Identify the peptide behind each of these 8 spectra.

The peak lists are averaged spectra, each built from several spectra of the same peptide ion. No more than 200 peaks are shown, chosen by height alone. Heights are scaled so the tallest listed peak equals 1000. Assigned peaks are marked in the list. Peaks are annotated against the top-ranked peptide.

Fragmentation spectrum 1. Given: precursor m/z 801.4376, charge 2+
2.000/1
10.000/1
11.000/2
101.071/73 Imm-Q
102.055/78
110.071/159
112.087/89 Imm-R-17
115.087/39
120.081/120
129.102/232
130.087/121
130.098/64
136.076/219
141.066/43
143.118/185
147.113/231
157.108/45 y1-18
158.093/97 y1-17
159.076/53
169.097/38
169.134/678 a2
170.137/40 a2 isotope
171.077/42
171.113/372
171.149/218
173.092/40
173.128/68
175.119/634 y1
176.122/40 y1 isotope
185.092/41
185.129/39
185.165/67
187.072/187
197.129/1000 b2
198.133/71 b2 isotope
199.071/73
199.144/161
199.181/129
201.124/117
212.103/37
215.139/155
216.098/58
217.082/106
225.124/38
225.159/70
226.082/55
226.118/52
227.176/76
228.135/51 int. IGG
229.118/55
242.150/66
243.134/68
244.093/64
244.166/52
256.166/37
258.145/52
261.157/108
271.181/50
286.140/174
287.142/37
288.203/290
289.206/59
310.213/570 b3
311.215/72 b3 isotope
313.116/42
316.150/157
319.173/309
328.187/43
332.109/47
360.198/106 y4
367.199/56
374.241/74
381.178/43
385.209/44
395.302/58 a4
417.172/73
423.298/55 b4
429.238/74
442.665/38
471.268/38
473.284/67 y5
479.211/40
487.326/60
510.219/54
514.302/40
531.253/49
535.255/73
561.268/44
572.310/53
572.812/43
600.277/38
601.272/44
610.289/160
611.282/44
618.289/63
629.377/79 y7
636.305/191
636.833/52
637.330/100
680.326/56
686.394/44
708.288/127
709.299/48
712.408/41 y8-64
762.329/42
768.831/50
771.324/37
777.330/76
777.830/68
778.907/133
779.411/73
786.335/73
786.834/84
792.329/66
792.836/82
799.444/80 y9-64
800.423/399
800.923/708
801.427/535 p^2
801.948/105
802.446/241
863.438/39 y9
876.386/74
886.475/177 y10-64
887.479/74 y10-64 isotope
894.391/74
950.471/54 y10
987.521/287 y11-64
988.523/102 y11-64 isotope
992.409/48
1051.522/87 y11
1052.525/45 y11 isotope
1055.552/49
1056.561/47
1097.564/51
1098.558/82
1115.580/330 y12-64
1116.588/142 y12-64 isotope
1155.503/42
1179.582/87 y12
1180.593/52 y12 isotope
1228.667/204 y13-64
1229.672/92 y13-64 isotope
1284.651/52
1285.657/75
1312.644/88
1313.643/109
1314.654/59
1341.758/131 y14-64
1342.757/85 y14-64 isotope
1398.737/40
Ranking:
1) PVLIQTSSM(ox)GVIGGAR, 99%

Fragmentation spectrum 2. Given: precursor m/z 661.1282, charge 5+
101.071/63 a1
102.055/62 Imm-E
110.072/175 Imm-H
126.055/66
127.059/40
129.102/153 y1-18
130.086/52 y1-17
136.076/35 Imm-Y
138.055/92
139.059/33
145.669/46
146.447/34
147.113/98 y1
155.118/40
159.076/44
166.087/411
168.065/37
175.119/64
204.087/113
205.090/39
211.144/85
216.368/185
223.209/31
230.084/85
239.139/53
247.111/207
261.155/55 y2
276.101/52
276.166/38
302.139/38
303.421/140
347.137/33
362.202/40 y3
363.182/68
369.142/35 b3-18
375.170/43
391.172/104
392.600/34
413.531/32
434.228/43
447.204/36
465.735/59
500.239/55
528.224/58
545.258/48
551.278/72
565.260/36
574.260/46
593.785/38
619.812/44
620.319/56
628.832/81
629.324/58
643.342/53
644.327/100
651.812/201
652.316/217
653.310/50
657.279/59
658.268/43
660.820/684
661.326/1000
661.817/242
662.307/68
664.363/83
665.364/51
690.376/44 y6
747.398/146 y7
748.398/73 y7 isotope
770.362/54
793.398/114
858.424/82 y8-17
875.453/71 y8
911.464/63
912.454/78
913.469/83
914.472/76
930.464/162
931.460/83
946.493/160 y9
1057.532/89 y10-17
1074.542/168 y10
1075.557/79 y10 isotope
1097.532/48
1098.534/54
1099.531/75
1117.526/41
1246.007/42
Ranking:
1) QEEHIELIASENYTSPRVMQAQGSQLTNK, 90%

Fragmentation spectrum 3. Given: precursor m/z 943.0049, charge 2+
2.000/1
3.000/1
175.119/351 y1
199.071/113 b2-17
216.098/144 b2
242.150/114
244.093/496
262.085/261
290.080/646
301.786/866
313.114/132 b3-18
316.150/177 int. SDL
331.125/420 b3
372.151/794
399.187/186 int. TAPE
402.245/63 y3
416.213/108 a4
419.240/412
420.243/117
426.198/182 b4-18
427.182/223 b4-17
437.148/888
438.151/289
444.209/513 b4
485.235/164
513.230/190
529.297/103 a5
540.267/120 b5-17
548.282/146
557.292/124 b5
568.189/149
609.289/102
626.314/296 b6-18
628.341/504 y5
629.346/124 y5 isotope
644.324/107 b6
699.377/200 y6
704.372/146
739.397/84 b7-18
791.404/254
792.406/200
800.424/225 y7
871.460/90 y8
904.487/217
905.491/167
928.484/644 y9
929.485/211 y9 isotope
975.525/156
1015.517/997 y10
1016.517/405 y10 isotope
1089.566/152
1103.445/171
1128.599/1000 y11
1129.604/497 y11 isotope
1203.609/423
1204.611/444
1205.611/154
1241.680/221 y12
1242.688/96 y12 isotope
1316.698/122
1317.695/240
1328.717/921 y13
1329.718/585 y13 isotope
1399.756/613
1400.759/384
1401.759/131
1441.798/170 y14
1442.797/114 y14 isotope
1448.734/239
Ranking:
1) QSDLISILSGATAPEQVR, 99%

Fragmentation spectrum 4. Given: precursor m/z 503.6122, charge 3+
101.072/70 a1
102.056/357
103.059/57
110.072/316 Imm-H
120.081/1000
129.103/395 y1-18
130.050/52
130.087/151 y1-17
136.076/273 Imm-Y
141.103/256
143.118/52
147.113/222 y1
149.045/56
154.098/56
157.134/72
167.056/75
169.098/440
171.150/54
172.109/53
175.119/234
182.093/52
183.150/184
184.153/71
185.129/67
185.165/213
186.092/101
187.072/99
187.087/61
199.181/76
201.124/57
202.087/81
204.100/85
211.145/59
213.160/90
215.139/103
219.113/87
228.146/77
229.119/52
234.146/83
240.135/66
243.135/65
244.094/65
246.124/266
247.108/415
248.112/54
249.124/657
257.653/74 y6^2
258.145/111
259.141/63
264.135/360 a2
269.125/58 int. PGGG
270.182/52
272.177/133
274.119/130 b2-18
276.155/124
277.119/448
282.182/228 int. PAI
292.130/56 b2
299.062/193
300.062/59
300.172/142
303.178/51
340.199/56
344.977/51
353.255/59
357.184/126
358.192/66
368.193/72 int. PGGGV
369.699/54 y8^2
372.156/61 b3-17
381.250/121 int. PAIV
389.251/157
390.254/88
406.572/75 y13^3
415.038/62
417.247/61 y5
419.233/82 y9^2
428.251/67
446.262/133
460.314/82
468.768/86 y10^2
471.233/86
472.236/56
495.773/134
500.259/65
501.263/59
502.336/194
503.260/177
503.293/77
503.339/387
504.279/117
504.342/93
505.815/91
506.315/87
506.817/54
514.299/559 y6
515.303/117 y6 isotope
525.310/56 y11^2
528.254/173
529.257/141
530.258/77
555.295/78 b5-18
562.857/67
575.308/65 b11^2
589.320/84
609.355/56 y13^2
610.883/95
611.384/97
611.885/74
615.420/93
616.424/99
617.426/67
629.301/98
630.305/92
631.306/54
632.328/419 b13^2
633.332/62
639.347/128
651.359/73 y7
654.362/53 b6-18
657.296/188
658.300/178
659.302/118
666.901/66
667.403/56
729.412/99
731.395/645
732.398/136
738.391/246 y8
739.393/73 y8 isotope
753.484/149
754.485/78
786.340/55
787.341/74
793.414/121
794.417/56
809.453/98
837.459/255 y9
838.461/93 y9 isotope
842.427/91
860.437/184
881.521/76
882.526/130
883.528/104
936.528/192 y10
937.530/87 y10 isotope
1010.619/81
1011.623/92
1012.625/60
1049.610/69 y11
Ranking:
1) QYPAIVVSHPGGGVK, 99%

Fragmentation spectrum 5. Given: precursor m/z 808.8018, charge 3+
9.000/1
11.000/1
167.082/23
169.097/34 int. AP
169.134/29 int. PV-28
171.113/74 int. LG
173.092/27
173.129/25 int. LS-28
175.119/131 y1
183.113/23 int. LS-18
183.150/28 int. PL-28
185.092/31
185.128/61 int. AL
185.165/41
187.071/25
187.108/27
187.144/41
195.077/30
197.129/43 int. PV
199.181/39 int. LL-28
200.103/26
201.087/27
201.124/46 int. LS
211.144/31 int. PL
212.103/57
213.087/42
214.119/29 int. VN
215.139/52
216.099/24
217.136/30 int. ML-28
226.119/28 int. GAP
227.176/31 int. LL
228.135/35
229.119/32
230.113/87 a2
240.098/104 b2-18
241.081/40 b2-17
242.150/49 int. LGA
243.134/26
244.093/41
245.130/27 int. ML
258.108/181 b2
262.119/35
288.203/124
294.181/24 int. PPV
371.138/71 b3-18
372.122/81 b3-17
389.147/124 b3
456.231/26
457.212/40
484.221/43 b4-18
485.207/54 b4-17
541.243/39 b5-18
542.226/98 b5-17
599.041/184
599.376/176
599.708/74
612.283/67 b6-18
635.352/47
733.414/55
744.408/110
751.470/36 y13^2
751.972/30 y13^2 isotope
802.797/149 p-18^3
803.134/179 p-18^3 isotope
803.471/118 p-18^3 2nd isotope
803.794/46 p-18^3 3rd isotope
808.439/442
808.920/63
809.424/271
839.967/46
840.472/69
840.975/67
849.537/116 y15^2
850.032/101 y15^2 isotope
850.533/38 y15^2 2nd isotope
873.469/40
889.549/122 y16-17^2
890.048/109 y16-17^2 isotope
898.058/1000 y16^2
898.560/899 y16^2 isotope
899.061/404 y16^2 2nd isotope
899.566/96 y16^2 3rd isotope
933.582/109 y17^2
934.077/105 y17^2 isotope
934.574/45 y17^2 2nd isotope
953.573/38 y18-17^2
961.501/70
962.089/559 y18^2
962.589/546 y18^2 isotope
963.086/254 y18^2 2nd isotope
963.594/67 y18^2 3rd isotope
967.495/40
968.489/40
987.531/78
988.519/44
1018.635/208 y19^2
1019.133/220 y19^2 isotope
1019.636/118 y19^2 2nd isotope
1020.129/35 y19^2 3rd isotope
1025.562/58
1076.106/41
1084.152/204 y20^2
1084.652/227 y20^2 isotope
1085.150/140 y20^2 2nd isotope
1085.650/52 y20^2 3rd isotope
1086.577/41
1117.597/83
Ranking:
1) QEMLGAPPVLLVNHALRPLLSR, 90%

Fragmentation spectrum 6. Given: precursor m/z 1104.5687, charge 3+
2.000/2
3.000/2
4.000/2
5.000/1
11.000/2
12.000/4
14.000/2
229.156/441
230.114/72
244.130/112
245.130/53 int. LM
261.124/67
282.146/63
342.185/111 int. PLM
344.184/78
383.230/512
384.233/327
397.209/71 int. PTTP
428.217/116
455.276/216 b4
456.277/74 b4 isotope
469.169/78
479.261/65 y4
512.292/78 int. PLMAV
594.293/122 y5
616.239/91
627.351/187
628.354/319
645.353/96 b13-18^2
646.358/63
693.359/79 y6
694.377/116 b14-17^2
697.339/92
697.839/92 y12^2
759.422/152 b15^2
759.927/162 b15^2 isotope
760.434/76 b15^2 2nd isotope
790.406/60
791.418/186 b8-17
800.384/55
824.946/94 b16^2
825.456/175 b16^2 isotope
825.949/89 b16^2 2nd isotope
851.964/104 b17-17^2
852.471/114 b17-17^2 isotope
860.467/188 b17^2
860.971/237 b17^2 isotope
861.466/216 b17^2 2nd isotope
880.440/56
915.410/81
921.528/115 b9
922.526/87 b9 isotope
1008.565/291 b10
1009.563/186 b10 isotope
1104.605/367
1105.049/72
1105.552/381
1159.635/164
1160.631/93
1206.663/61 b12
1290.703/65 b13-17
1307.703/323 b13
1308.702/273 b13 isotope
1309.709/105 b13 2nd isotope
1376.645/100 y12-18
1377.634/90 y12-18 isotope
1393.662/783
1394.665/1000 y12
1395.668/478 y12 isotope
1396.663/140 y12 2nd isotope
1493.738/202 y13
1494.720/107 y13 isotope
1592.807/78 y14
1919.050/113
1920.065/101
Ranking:
1) RAVQPGAQISPTTPLMAVVPATN(deam)MWVDANFK, 90%

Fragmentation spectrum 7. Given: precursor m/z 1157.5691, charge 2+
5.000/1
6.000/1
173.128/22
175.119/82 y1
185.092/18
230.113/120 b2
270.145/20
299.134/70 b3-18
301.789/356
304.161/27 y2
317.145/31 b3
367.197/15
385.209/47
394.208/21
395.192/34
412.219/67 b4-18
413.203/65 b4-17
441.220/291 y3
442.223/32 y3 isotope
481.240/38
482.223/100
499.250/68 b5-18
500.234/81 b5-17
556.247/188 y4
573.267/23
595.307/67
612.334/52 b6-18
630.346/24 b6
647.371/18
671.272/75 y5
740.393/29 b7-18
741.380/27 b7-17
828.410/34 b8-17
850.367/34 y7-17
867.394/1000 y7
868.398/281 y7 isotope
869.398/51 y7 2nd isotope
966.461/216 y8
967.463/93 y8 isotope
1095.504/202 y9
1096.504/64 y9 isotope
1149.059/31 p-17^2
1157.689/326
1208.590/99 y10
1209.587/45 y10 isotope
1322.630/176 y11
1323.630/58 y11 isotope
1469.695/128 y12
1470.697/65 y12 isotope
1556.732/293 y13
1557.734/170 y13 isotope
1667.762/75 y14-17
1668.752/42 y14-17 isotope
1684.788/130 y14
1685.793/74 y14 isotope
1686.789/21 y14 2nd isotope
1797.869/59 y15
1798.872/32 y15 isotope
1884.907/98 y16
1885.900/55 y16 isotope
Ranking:
1) QTSLSLQSFNLEVPVDDHER, 99%

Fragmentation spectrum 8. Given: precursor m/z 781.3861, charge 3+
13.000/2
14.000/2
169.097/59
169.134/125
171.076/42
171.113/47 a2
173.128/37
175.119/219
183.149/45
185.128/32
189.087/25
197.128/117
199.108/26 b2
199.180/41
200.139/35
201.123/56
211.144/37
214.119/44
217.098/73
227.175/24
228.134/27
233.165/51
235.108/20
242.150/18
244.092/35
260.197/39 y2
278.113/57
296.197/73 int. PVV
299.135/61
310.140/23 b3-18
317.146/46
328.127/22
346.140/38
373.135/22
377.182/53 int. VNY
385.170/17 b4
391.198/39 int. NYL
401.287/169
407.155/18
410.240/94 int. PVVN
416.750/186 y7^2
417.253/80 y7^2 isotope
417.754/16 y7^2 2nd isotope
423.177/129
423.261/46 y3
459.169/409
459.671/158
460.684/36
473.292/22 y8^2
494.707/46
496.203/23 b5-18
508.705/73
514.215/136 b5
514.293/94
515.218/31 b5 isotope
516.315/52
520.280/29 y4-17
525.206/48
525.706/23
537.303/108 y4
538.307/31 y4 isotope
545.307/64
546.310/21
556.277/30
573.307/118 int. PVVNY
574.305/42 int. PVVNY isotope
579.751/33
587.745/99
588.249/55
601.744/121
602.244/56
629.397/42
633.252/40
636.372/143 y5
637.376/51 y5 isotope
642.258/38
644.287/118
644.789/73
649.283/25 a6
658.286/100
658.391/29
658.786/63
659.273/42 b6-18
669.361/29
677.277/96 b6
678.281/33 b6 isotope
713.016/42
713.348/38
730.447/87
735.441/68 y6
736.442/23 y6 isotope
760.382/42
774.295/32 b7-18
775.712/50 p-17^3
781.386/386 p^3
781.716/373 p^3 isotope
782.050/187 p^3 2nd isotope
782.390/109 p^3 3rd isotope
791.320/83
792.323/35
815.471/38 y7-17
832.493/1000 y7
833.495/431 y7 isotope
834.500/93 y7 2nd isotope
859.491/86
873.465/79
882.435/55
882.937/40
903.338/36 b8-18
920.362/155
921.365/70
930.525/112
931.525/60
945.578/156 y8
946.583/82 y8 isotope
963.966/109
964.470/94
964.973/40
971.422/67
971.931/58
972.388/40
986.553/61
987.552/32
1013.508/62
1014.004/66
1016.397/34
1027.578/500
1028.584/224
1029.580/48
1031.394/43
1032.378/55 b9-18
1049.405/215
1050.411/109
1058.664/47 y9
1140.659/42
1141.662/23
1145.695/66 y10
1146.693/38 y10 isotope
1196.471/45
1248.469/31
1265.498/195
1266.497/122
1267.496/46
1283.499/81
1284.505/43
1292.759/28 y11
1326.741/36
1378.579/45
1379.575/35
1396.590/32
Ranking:
1) PTEGEYN(deam)EEFSLLPVVNYLK, 99%

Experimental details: The material is from Escherichia coli. Peptide fragmentation: HCD.